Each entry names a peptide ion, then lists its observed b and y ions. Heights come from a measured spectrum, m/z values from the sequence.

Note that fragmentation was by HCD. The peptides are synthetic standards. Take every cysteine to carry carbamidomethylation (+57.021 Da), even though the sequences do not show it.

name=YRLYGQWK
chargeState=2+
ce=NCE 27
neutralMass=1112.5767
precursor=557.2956
147.1128  56 "y1"
320.1717  13 "b2"
333.1921  57 "y2"
391.2032  5 "b6^2"
433.2558  6 "b3"
461.2507  3 "y3"
484.2429  7 "b7^2"
518.2722  14 "y4"
596.3191  18 "b4"
653.3406  13 "b5"
681.3355  7 "y5"
781.3992  100 "b6"
794.4196  15 "y6"
967.4785  48 "b7"

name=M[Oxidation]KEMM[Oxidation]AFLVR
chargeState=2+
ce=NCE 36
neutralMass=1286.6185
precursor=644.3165
175.1190  100 "y1"
274.1874  6 "y2"
276.1376  24 "b2"
387.2714  10 "y3"
405.1802  26 "b3"
534.3398  11 "y4"
570.7988  11 "y9^2"
605.3770  37 "y5"
752.4124  9 "y6"
883.4528  25 "y7"
1012.4954  39 "y8"

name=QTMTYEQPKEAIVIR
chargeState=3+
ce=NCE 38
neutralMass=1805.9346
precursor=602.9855
175.1190  36 "y1"
230.1135  7 "b2"
288.2030  3 "y2"
387.2714  10 "y3"
414.7687  5 "y7^2"
463.2951  10 "y8^2"
500.3555  9 "y4"
571.3926  35 "y5"
591.8457  2 "y10^2"
673.3774  7 "y11^2"
700.4352  48 "y6"
723.9012  5 "y12^2"
828.5302  22 "y7"
925.5829  100 "y8"
1053.6415  9 "y9"
1182.6841  6 "y10"

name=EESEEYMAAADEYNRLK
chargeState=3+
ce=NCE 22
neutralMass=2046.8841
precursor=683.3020
147.1128  1 "y1"
259.0925  12 "b2"
346.1245  10 "b3"
469.2405  1 "y7^2"
504.7591  4 "y8^2"
540.2776  11 "y9^2"
575.7962  29 "y10^2"
641.3165  49 "y11^2"
722.8481  100 "y12^2"
787.3694  99 "y13^2"
851.8907  27 "y14^2"
895.4067  94 "y15^2"
937.4738  2 "y7"
959.9280  4 "y16^2"
1008.5109  1 "y8"
1150.5851  1 "y10"

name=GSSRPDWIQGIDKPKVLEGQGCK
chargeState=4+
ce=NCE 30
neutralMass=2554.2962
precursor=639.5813
147.1128  9 "y1"
364.1649  6 "y3"
388.1939  5 "b4"
393.6801  22 "b7^2"
396.1895  6 "y7^2"
450.2221  20 "b8^2"
510.2766  9 "y14^3"
514.2514  8 "b9^2"
542.7621  8 "b10^2"
549.2449  21 "y5"
552.9628  7 "y15^3"
600.2736  58 "b6"
622.3450  5 "y11^2"
678.2875  12 "y6"
679.8585  20 "y12^2"
736.4005  11 "y13^2"
764.9113  100 "y14^2"
786.3529  77 "b7"
791.3716  15 "y7"
804.4215  12 "y21^3"
828.9406  55 "y15^2"
833.4322  6 "y22^3"
833.4390  6 "b15^2"
885.4825  7 "y16^2"
899.4370  34 "b8"
1115.5878  11 "y10"

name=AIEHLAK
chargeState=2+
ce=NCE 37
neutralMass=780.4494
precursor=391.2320
147.1128  100 "y1"
218.1499  44 "y2"
331.2340  73 "y3"
451.2299  34 "b4"
468.2929  39 "y4"

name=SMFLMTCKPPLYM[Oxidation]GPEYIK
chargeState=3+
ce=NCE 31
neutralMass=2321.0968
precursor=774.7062
147.1128  19 "y1"
219.0798  96 "b2"
260.1969  13 "y2"
366.1482  100 "b3"
423.2602  13 "y3"
479.2323  22 "b4"
508.7415  2 "y8^2"
613.8099  6 "y10^2"
649.3555  10 "y5"
653.8215  2 "b11^2"
662.3363  45 "y11^2"
706.3770  28 "y6"
711.3204  2 "b6"
726.3838  14 "y12^2"
806.3991  12 "y13^2"
853.4124  13 "y7"
856.9230  29 "y14^2"
922.4432  38 "y15^2"
978.9852  15 "y16^2"
1016.4758  13 "y8"
1052.5194  11 "y17^2"
1129.5598  4 "y9"
1226.6125  17 "y10"
1306.6356  2 "b11"
1323.6653  94 "y11"
1451.7603  5 "y12"

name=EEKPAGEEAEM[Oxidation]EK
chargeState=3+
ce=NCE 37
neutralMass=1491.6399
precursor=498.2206
147.1128  30 "y1"
276.1554  33 "y2"
423.1908  65 "y3"
471.2142  6 "b9^2"
552.2334  71 "y4"
553.7372  3 "y10^2"
612.2988  14 "b6"
617.7846  4 "y11^2"
623.2705  100 "y5"
741.3414  6 "b7"
752.3131  41 "y6"
870.3840  2 "b8"
881.3557  5 "y7"
938.3771  5 "y8"
1009.4142  5 "y9"
1106.4670  6 "y10"

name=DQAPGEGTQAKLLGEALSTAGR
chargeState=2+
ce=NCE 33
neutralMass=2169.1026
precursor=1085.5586
175.1190  5 "y1"
244.0928  38 "b2"
303.1775  7 "y3"
315.1299  13 "b3"
404.2252  5 "y4"
491.2572  12 "y5"
604.3413  10 "y6"
675.3784  18 "y7"
786.9388  7 "y16^2"
804.4210  6 "y8"
861.4424  50 "y9"
879.9709  8 "y18^2"
928.4973  100 "y19^2"
964.0158  21 "y20^2"
974.5266  38 "y10"
1028.0450  8 "y21^2"
1087.6106  39 "y11"
1196.5906  6 "b12"
1215.7056  21 "y12"
1286.7427  16 "y13"
1309.6747  6 "b13"
1414.8013  7 "y14"
1572.8704  14 "y16"
1855.9872  9 "y19"